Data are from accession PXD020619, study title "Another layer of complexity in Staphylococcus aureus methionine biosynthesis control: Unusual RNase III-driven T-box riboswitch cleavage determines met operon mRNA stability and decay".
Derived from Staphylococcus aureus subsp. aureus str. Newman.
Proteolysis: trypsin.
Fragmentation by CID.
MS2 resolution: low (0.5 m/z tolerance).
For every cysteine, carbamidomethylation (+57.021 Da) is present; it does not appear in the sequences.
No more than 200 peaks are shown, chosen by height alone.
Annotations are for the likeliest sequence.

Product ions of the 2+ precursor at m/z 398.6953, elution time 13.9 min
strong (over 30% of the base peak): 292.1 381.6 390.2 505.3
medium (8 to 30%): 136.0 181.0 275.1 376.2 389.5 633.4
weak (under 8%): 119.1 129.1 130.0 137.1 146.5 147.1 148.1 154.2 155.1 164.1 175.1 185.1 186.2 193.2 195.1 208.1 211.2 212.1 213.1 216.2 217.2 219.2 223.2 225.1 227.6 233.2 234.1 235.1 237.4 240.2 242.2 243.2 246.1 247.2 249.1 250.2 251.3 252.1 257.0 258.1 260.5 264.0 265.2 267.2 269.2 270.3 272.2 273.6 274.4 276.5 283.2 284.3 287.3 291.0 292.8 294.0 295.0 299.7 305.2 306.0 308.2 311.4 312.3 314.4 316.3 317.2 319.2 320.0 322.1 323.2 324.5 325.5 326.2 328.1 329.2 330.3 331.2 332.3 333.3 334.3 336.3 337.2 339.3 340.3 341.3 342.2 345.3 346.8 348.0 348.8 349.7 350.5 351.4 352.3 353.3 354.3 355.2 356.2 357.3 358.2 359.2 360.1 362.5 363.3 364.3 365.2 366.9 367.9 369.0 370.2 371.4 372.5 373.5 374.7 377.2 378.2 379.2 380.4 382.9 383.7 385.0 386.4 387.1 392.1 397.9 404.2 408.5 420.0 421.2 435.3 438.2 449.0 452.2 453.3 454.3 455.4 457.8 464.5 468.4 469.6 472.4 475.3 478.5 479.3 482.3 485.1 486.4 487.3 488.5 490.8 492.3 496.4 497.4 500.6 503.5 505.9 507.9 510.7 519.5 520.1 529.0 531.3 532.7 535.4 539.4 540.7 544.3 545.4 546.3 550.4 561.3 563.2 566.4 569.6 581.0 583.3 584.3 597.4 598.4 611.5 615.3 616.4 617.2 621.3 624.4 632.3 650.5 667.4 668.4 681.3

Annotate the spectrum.
147.1 y1 +K
234.1 y2 +S
305.2 y3 +A
376.2 y4 +A
505.3 y5 +E
633.4 y6 +Q
317.2 y6^2
292.1 b2 +YQ
421.2 b3 +E
492.3 b4 +A
563.2 b5 +A
487.3 y5-H2O
616.4 y6-NH3
275.1 b2-NH3
390.2 p-H2O^2
377.2 y4+i
617.2 y6-NH3+i

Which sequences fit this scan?
YQEAASK
ID confidence: 0.99
Lower-ranked matches: none

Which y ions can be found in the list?
y1, y2, y3, y4, y5 and y6.

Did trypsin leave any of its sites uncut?
The peptide contains none.

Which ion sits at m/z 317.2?
Peak at m/z 317.2, assigned y6^2: the last 6 residues (QEAASK), charge 2+.

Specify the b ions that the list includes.
b2, b3, b4 and b5.